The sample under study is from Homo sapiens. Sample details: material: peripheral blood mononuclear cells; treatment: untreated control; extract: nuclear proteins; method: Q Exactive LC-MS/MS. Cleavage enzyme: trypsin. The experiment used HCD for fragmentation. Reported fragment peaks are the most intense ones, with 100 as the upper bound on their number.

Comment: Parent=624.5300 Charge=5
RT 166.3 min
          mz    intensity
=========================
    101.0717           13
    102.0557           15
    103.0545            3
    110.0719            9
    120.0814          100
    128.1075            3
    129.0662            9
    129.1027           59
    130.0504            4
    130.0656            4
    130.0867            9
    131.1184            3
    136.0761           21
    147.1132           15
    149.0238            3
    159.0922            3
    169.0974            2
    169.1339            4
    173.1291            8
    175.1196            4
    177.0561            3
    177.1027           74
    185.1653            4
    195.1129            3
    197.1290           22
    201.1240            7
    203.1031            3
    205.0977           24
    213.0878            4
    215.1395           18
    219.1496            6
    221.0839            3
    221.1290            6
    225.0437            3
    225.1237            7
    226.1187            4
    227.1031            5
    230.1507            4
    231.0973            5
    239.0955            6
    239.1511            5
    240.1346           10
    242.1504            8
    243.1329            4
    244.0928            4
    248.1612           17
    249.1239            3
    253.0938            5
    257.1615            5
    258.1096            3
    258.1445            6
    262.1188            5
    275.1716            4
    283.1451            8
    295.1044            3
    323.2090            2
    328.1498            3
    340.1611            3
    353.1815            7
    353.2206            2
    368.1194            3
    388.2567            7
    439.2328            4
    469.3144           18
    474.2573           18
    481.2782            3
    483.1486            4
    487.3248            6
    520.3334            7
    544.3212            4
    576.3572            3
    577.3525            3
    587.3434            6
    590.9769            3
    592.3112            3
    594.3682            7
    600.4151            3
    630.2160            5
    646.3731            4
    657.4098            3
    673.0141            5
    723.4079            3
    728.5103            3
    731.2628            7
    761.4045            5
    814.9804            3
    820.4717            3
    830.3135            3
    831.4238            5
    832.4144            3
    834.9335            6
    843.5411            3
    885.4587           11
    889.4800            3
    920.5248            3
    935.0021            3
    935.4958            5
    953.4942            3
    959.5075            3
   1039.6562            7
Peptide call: EIQKLETELQEATKEFQIKEDIPETK as its M+1 isotope
Assignment confidence: fairly confident, 85%
Alternative assignments: something else (doubtful, 15%)
PTMs: none; Chemical formula: C137H225N33O49; Share of listed intensity explained: 40%; Bond coverage: 8 of 25; Protein match: N-myc-interactor (NMI, Q13287)
Peaks accounted for:
| m/z | ion |
|---|---|
| 101.0717 | immonium Q |
| 102.0557 | a1 |
| 120.0814 | immonium F |
| 129.1027 | y1-H2O |
| 130.0867 | y1-NH3 |
| 147.1132 | y1 |
| 215.1395 | a2 |
| 225.1237 | b2-H2O |
| 230.1507 | y2-H2O |
| 243.1329 | b2 |
| 248.1612 | y2 |
| 328.1498 | int. PET |
| 353.1815 | b3-H2O |
| 474.2573 | y4 |
| 481.2782 | b4-H2O |
| 587.3434 | y5 |
| 590.9769 | b15(3+) |
| 592.3112 | y10-NH3(2+) |
| 594.3682 | b5-H2O |
| 723.4079 | b6-H2O |
| 953.4942 | y16(2+) |
| 959.5075 | y8 |